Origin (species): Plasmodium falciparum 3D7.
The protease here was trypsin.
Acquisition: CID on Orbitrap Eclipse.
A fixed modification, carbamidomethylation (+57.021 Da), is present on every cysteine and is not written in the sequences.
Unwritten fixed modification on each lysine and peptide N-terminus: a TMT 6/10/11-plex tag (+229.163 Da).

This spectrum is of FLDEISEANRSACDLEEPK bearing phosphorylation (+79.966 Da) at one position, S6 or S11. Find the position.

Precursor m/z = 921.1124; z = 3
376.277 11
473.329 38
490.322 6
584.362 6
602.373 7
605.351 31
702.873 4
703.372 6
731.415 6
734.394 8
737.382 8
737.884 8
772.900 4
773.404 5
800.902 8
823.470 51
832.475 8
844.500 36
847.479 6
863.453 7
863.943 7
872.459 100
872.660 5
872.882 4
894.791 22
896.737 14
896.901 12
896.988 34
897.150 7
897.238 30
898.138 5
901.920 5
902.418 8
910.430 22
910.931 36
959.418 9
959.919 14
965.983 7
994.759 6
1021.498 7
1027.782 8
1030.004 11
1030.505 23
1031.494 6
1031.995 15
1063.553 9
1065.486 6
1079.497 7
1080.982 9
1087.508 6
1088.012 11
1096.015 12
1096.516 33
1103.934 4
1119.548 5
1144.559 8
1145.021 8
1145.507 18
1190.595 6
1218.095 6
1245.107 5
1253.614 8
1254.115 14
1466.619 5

The location is S11: FLDEISEANRS(ph)ACDLEEPK. The modification must be on S11, not on S6, to fit b10 2+ at 702.873 and b7 at 1063.553.

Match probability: 98%
Annotated peaks: 473.329 -> y2 | 910.931 -> b14-H3PO4 2+ isotope | 844.500 -> y5 | 605.351 -> b3 | 1030.505 -> y16-H3PO4 2+ isotope | 910.430 -> b14-H3PO4 2+ | 959.919 -> b14 2+ isotope | 1096.015 -> b17-H3PO4 2+ | 1088.012 -> y17-H3PO4 2+ isotope | 1030.004 -> y16-H3PO4 2+ | 376.277 -> y1 | 959.418 -> b14 2+ | 1063.553 -> b7 | 737.884 -> b11-H3PO4 2+ isotope | 800.902 -> y12-H3PO4 2+ | 734.394 -> b4 | 737.382 -> b11-H3PO4 2+ | 602.373 -> y3 | 1087.508 -> y17-H3PO4 2+ | 731.415 -> y4 | 584.362 -> y3-H2O | 1031.494 -> b16-H3PO4 2+ | 847.479 -> b5 | 490.322 -> b2 | 703.372 -> b10 2+ isotope | 1190.595 -> y8 | 1119.548 -> y7 | 773.404 -> b12-H3PO4 2+ isotope | 772.900 -> b12-H3PO4 2+ | 702.873 -> b10 2+